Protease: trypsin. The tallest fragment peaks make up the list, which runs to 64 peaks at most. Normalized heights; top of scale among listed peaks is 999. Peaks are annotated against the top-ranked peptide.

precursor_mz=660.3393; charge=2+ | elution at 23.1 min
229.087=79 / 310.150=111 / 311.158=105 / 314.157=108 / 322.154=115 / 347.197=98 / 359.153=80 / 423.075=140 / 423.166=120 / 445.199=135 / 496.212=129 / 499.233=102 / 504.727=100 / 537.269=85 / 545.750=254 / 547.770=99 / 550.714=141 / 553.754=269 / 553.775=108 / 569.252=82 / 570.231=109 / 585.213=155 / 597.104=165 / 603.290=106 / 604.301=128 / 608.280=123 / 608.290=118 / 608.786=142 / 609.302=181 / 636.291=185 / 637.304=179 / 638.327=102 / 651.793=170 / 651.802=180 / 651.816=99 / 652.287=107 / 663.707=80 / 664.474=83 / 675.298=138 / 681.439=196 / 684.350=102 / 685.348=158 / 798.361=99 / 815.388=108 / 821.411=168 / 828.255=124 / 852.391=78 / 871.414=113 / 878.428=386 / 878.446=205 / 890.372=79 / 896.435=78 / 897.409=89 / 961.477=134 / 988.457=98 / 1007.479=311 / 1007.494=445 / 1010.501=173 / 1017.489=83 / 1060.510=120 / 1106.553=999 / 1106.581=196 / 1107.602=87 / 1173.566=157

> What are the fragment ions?
684.350 y5 | 821.411 y6 | 878.446 y7 | 1007.494 y8 | 1106.553 y9 | 553.775 y9²⁺ | 603.290 y10²⁺ | 499.233 b5 | 636.291 b6 | 897.409 b8 | 1010.501 b9 | 1173.566 b10 | 310.150 b6-NH3²⁺ | 651.816 p-NH3²⁺

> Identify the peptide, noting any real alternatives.
NVVEGHFNIYK
Match confidence: confident

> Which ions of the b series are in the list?
b5, b6, b8, b9 and b10.

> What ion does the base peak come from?
It is y9 at m/z 1106.553: the last 9 residues (VEGHFNIYK), charge 1+.

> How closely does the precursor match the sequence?
By calculation the m/z is 660.3408, which means an error of -2.2 ppm.